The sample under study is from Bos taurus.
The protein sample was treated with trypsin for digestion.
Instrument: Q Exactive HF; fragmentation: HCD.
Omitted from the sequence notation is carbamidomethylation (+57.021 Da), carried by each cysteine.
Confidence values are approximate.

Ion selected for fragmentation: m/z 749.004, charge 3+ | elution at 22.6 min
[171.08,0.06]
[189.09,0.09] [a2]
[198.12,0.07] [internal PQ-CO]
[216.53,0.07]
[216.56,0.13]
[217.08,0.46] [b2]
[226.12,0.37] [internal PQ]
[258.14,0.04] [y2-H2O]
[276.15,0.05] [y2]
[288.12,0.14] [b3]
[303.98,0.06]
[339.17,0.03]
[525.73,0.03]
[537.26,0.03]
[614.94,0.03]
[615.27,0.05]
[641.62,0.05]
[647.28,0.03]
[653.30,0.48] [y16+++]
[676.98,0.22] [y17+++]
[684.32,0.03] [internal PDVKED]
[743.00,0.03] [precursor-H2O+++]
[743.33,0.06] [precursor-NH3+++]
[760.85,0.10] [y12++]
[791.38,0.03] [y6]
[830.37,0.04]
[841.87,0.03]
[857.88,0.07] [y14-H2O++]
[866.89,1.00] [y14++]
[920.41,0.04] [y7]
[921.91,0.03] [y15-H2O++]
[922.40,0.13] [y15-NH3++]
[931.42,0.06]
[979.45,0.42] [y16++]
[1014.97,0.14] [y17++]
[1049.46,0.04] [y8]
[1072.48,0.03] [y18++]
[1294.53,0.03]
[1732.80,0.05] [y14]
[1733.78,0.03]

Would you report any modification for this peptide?
No.

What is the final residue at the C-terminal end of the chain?
Lysine, written K.

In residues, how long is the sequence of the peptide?
19 amino acid residues.

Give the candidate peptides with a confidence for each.
TDAPQPDVKEDEEEKEEEK
Confidence: very strong